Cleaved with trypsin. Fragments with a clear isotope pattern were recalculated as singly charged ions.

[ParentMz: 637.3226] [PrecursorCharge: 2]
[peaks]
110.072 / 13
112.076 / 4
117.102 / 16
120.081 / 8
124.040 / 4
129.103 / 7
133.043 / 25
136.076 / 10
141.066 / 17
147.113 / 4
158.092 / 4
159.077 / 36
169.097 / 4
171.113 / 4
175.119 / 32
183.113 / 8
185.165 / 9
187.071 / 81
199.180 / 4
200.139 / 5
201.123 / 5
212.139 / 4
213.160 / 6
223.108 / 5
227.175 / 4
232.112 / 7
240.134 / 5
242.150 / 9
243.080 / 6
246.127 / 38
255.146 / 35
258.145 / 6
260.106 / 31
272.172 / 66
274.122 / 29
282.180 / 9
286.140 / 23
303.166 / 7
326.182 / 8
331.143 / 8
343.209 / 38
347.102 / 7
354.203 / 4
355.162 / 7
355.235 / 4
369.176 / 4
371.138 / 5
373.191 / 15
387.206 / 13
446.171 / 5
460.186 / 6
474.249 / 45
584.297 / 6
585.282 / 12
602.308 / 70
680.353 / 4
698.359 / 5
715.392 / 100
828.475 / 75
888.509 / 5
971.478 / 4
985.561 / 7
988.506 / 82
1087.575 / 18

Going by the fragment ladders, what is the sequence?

Precursor m/z 637.3226 at 2+ works out to 1272.631 Da neutral mass.

In the y series, reading runs from the C-terminus and begins at water plus a proton (19.018):
y1 175.119: +156.101 = R
y2 272.172: +97.053 = P
y3 343.209: +71.037 = A
y4 474.249: +131.040 = M
y5 602.308: +128.059 = Q
y6 715.392: +113.084 = L/I
y7 828.475: +113.083 = L/I
y8 988.506: +160.031 = C(+57.02)
y9 1087.575: +99.069 = V
Step from the last y ion to MH+: 186.06 = a gap, perhaps W, or A + D, or E + G

Series: b; read from: N-terminus; start: a proton (1.007):
b ion 187.071: +186.064 = a gap, perhaps W, or A + D, or E + G
b ion 286.140: +99.069 = V
b ion 446.171: +160.031 = C(+57.02)

Sequence with mass gaps: [186.064 Da]VC[Carbamidomethyl]LLQMAPR. Leu and Ile weigh the same, so both are written L.

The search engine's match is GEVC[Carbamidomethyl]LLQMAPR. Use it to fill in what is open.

The gap of 186.064 is GE, calculated 186.064.
Calculated mass 1272.632 Da; observed 1272.631 Da.

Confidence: very high
Explained peaks: [(175.12, "y1 +R"), (272.17, "y2 +P"), (343.21, "y3 +A"), (474.25, "y4 +M"), (602.31, "y5 +Q"), (715.39, "y6 +L"), (828.48, "y7 +L"), (988.51, "y8 +C[Carbamidomethyl]"), (1087.58, "y9 +V"), (187.07, "b2 +GE"), (286.14, "b3 +V"), (446.17, "b4 +C[Carbamidomethyl]"), (158.09, "y1-NH3"), (255.15, "y2-NH3"), (326.18, "y3-NH3"), (585.28, "y5-NH3"), (698.36, "y6-NH3"), (971.48, "y8-NH3"), (159.08, "a2"), (258.15, "a3"), (169.10, "AP internal"), (199.18, "LL-CO internal"), (227.18, "LL internal"), (232.11, "VC[Carbamidomethyl]-CO internal"), (242.15, "LQ internal"), (246.13, "C[Carbamidomethyl]L-CO internal"), (260.11, "VC[Carbamidomethyl] internal"), (274.12, "C[Carbamidomethyl]L internal"), (331.14, "QMA internal"), (355.24, "LLQ internal"), (373.19, "VC[Carbamidomethyl]L internal"), (387.21, "C[Carbamidomethyl]LL internal"), (133.04, "immonium C(cam)")]